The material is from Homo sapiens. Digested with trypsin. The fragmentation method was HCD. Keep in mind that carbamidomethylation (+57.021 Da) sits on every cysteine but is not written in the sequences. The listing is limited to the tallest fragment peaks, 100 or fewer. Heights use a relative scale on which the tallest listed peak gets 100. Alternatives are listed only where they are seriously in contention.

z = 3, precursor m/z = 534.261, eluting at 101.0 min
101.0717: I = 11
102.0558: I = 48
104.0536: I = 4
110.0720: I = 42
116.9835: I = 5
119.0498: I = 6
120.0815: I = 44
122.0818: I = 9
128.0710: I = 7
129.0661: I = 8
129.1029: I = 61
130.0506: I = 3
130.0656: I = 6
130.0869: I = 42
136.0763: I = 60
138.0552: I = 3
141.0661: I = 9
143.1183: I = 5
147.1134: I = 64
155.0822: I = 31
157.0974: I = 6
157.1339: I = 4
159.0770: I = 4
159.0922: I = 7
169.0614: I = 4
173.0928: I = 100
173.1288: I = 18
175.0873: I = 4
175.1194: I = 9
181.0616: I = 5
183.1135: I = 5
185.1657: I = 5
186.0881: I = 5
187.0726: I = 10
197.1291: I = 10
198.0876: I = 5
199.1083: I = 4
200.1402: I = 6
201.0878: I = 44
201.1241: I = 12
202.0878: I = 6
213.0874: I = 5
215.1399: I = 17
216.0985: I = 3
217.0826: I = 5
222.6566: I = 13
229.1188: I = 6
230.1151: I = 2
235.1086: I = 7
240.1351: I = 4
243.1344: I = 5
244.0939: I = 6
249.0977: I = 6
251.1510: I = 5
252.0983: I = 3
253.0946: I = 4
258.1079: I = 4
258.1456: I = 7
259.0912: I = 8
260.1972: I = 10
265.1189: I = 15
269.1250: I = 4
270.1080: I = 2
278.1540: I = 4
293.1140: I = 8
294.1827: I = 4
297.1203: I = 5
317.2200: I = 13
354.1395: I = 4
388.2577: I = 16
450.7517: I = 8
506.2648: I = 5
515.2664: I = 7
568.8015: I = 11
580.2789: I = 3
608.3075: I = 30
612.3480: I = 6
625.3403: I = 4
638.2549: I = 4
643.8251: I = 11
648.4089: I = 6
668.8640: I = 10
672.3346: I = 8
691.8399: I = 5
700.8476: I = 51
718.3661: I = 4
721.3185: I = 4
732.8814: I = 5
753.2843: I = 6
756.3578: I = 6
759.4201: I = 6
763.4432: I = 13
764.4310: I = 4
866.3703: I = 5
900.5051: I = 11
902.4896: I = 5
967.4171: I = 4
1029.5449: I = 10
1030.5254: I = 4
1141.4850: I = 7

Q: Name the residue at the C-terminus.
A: Lysine, i.e. K.

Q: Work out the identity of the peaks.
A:
  173.09 a2
  147.11 y1
  129.10 y1-H2O
  700.85 y14^2+
  102.06 E immonium
  201.09 b2
  120.08 F immonium
  110.07 H immonium
  130.09 y1-NH3
  608.31 y11^2+
  388.26 y4
  763.44 y7
  317.22 y3
  201.12 int(DL-CO)
  643.83 y12^2+
  900.51 y8
  101.07 int(GA-CO)
  187.07 int(EG)
  260.20 y2
  1029.54 y9
  450.75 y8^2+
  672.33 y13^2+
  129.07 int(GA)
  259.09 int(EE)
  648.41 y6
  756.36 y15-H2O^2+
  244.09 int(EGG)
  229.12 int(DL)
  506.26 y9-H2O^2+
  691.84 y14-H2O^2+
  297.12 b4-H2O
  186.09 int(GGA)
  169.06 int(EG-H2O)
  253.09 int(HD)
  258.11 b3
  159.08 int(EG-CO)
  230.12 a3

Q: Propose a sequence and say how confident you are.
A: AEGGAGEEHDLFAGLK [99%]